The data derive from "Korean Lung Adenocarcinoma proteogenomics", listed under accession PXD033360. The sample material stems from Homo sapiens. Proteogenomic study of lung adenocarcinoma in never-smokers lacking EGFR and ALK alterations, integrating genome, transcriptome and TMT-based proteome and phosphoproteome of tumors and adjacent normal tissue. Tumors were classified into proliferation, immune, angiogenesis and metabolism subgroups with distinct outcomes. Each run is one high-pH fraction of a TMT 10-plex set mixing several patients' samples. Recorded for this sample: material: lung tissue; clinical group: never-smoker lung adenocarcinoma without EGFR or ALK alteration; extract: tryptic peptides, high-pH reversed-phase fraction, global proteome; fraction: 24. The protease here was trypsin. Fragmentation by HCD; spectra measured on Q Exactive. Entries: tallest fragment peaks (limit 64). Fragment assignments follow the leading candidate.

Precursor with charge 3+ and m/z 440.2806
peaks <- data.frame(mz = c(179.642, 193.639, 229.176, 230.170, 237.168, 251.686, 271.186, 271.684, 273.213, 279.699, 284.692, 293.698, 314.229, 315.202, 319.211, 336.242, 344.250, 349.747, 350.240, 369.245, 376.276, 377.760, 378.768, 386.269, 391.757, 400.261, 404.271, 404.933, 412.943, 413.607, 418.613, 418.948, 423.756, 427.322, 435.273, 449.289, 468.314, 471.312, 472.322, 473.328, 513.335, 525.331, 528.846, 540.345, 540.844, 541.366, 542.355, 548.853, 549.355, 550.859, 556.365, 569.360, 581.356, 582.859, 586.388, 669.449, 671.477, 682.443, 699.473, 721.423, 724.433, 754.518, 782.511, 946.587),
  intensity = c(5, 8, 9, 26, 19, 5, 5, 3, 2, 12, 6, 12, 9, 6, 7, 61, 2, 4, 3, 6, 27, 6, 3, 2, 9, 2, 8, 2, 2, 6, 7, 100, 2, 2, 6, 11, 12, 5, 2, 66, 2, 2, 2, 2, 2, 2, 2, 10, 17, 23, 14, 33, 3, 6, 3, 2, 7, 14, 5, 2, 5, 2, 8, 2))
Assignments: y1 +K[TMT6plex] (376.276) | y2 +P (473.328) | y2++ (237.168) | b1 +[TMT6plex]-R (386.269) | b1++ (193.639) | b3 +VT (586.388) | b3++ (293.698) | b4 +I (699.473) | b4++ (350.240) | b5++ +M[Oxidation] (423.756) | y3-CH4SO (556.365) | y4-CH4SO (669.449) | b2-NH3 (468.314) | b3-NH3 (569.360) | b3-H2O++ (284.692) | b4-NH3 (682.443) | b5-CH4SO (782.511) | a4 (671.477) | prec-CH4SO+++ (418.948) | whole tag (230.170)
Peptide: [TMT6plex]-RVTIM[Oxidation]PK[TMT6plex] (0.98)
Modified residues: a TMT 6/10/11-plex tag on the N-terminus, oxidation on M5 and a TMT 6/10/11-plex tag on K7; Formula: C53[13C]8H109N13[15N]2O14S; Monoisotopic mass: 1317.8208 Da; Mass error: -0.6 ppm; Explained intensity: 56%; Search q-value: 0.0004